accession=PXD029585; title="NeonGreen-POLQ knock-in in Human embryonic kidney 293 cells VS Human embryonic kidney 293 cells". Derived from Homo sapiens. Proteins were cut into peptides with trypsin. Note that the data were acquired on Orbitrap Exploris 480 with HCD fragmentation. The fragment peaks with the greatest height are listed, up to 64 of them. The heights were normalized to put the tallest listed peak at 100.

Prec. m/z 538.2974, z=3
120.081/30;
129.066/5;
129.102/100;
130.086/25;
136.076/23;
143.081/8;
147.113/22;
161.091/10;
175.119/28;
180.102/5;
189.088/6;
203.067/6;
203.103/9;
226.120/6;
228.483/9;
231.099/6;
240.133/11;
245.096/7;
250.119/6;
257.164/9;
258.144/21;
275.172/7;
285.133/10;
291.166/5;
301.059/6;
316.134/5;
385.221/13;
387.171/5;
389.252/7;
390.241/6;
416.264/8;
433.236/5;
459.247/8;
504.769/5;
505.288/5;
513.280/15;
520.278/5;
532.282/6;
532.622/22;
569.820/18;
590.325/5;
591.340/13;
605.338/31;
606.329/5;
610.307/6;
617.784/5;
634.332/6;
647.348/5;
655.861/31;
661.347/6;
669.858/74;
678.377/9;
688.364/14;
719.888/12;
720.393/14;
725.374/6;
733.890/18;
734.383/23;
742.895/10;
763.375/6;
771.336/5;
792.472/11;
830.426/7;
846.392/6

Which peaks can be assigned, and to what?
{"y1": 147.11, "y2": 275.17, "b3": 385.22, "b4": 513.28, "b9²⁺": 569.82, "b10²⁺": 605.34, "b11²⁺": 669.86, "b12²⁺": 733.89, "y1-H2O": 129.10, "y1-NH3": 130.09, "y2-NH3": 258.14, "y10-NH3²⁺": 606.33, "y12-H2O²⁺": 719.89, "b8-NH3²⁺": 504.77, "b11-NH3²⁺": 661.35, "b12-NH3²⁺": 725.37, "precursor-NH3³⁺": 532.62, "y12-H2O²⁺ 13C": 720.39}

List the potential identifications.
RIDQLNRELAEQK
Match probability: 99%
Also possible: n/a

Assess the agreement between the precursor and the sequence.
From the calculated m/z, 538.2970, an error of +0.7 ppm follows.

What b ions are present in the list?
b3, b4, b9, b10, b11 and b12.

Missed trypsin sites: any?
2, on the C-terminal side of R1 and R7.